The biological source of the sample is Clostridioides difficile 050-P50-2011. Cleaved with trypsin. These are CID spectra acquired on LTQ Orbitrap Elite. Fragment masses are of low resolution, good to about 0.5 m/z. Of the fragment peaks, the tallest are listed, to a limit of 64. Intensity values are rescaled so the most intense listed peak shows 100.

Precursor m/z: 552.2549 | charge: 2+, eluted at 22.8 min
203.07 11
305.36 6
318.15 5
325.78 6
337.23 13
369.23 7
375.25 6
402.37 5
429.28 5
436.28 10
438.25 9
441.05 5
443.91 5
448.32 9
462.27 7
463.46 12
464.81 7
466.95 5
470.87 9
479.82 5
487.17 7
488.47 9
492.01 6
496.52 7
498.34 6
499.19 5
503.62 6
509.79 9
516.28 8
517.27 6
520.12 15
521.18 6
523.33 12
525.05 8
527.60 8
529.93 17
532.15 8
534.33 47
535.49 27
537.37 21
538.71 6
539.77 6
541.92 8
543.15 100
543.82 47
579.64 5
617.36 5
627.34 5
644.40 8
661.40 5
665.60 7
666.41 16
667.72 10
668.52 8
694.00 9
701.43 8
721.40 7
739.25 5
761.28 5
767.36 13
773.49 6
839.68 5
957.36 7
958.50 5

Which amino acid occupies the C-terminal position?
K = lysine.

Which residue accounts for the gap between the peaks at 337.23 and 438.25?
Here the gap is 101.02, a match for threonine (T) with its residue mass of 101.05.

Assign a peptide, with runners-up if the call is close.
{"(-17.03)-QPGATETAAM(+15.99)K": "firm, 99%"}

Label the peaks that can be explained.
parent-H2O^2 (543.15), y5 (537.37), y6 (666.41), b4 (337.23), y7 (767.36), y4 (436.28), y9^2 (448.32), b5 (438.25), b8-H2O (721.40), b10 (957.36), b10+i (958.50)

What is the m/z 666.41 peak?
The ion observed at m/z 666.41 is y6. It represents the last 6 residues (ETAAMK), charge 1+.

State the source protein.
Cell shape-determining protein (SAMEA1710456_00030, A0AAX3GVV4), residues 369 to 379; the same sequence is also encoded elsewhere (other genes: 4).